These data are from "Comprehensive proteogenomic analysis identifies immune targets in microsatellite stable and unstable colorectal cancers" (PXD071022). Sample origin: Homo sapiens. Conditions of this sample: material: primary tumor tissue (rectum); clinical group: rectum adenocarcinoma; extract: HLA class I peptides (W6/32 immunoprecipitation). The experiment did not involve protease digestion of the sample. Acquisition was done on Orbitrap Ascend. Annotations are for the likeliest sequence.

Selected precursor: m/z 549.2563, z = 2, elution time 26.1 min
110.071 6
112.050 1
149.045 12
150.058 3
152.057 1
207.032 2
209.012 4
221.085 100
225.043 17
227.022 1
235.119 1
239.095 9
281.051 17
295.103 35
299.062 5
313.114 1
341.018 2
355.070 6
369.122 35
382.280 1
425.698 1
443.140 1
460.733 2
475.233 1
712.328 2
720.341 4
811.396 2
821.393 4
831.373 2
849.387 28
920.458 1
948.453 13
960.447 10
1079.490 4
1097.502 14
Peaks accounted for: 150.058: y1 | 960.447: y8 | 235.119: b2 | 720.341: b6 | 849.387: b7 | 948.453: b8 | 831.373: b7-18 | 821.393: a7 | 920.458: a8 | 1097.502: precursor | 110.071: Imm-H
First choice: HPREAEEVM
Reliability: 99%
Molecular formula: C45H72N14O16S
Calculated monoisotopic mass: 1096.4971 Da
Mass error: +0.8 ppm
Share of listed intensity explained: 25%
Bond coverage: 5 of 8
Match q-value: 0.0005
Protein match: Ribonucleases P/MRP protein subunit POP1 (POP1, Q99575)
Species: Homo sapiens